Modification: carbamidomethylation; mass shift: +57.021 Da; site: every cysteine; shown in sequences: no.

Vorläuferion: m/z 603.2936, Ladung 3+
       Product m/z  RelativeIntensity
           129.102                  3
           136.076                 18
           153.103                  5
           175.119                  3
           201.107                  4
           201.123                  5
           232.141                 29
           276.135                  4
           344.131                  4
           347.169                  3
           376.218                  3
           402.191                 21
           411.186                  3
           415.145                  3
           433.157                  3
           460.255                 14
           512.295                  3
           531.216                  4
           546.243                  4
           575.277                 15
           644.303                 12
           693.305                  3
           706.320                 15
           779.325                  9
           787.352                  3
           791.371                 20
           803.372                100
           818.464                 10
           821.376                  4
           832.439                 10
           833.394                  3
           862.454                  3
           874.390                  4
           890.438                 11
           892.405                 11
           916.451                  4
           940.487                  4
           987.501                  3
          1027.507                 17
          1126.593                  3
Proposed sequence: ISDTEFQALPMDLDGR
Posterior probability: 99%
Modifications: none
Precursor mass error: +7.3 ppm
Explained intensity: 63%
Protein's organism: Mus musculus
Residues the ladder does not order: I1-S2, D3-E5
Labelled peaks: y1 175.119, b2 201.123, y2 232.141, internal FQ 276.135, internal PMD 344.131, y3 347.169, y7^2 402.191, internal SDTE 433.157, y4 460.255, b5 546.243, y5 575.277, b6 693.305, y6 706.320, y7 803.372, b7 821.376, b8-H2O 874.390, b8 892.405, y8 916.451, y9 987.501

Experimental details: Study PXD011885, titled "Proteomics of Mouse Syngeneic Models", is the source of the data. The biological material was derived from Mus musculus. The sample: strain: RENCA; tumor type: renal cancer; extract: membrane-enriched fraction. The digest was prepared with trypsin. Instrument: Q Exactive (fragmentation by HCD).